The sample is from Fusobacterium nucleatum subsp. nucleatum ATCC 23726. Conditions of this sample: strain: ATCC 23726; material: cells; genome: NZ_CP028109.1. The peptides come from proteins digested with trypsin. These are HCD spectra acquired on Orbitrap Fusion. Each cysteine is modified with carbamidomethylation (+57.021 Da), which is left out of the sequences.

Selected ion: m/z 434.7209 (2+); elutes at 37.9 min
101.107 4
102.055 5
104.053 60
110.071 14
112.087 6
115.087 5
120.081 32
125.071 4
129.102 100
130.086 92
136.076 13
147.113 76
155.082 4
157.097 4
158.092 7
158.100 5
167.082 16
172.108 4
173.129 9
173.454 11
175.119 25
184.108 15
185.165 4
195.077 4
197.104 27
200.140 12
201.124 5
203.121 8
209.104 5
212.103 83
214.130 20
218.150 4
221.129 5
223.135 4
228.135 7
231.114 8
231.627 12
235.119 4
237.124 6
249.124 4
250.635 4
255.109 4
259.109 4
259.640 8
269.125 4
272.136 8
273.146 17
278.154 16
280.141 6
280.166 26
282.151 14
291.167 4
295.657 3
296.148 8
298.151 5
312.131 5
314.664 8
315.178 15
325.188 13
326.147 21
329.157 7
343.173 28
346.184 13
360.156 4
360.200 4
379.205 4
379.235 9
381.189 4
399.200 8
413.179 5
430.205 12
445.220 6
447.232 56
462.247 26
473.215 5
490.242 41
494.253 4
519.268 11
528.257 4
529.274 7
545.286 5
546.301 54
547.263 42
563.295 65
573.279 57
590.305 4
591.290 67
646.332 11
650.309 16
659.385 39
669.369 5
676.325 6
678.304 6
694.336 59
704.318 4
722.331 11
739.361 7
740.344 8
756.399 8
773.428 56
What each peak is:
| m/z | ion |
|---|---|
| 147.113 | y1 +K |
| 278.154 | y2 +M |
| 379.205 | y3 +T |
| 214.130 | b2 +GR |
| 343.173 | b3 +E |
| 490.242 | b4 +F |
| 591.290 | b5 +T |
| 296.148 | b5++ |
| 722.331 | b6 +M |
| 129.102 | y1-H2O |
| 130.086 | y1-NH3 |
| 197.104 | b2-NH3 |
| 326.147 | b3-NH3 |
| 473.215 | b4-NH3 |
| 573.279 | b5-H2O |
| 704.318 | b6-H2O |
| 315.178 | a3 |
| 462.247 | a4 |
| 563.295 | a5 |
| 694.336 | a6 |
| 101.107 | imm(K) |
| 102.055 | imm(E) |
| 104.053 | imm(M) |
| 112.087 | imm(R-NH3) |
| 120.081 | imm(F) |
Candidates: {"GREFTMK": "99%"}
Modified residues: none | Elemental formula: C37H61N11O11S | Precursor mass error: -0.0 ppm | Bond coverage: 5 of 6 | Protein: Proline--tRNA ligase (proS, Q8RIE2) | Residues: 152-158 | Species: Fusobacterium nucleatum | Measured neutral mass: 867.427 Da